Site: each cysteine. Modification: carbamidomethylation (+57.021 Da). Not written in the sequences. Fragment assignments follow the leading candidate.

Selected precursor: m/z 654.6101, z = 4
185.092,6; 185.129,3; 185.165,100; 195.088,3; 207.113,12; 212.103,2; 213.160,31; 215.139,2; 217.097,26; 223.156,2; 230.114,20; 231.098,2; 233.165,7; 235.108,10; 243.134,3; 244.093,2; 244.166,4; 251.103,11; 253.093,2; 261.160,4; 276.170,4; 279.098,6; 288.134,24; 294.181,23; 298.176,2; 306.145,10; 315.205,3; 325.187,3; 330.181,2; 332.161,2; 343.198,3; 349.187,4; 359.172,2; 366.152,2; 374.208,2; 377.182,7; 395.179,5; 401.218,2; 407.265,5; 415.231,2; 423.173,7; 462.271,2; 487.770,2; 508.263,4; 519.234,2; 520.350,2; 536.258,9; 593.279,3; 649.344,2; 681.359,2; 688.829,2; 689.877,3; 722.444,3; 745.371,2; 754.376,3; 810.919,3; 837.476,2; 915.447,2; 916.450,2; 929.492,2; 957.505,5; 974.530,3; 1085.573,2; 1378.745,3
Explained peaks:
- y2+ +FK, 294.18
- y3+ +I, 407.27
- y4+ +L, 520.35
- y6+ +TT, 722.44
- y7+ +D, 837.48
- y8+ +H, 974.53
- y8++, 487.77
- y12+, 1378.75
- y12++, 689.88
- y18++, 957.51
- b2+ +VI, 213.16
- y2-H2O+, 276.17
- y12-NH3++, 681.36
- a2+, 185.17
- AL internal, 185.13
- GH internal, 195.09
- FS-CO internal, 207.11
- SAA-H2O internal, 212.10
- TL internal, 215.14
- FS-H2O internal, 217.10
- SAA internal, 230.11
- IF-CO internal, 233.17
- FS internal, 235.11
- HD internal, 253.09
- IF internal, 261.16
- FSA-H2O internal, 288.13
- FSA internal, 306.15
- SAAL internal, 343.20
- GNGH internal, 366.15
- FSAA internal, 377.18
Leading candidate: VIFSAALGGNGHIGPIHHDTTLIFK - 0.90
Cleavages seen: 9 of 24
Order taken from the database: V1-I2, F3-L7, G8-I13, G14-H17, F24-K25

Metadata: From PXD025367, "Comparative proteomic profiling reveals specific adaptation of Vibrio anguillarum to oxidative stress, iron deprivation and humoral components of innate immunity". Sample conditions: organism: Vibrio anguillarum. Digestion of the proteins employed trypsin. Data were collected with HCD fragmentation on Q Exactive.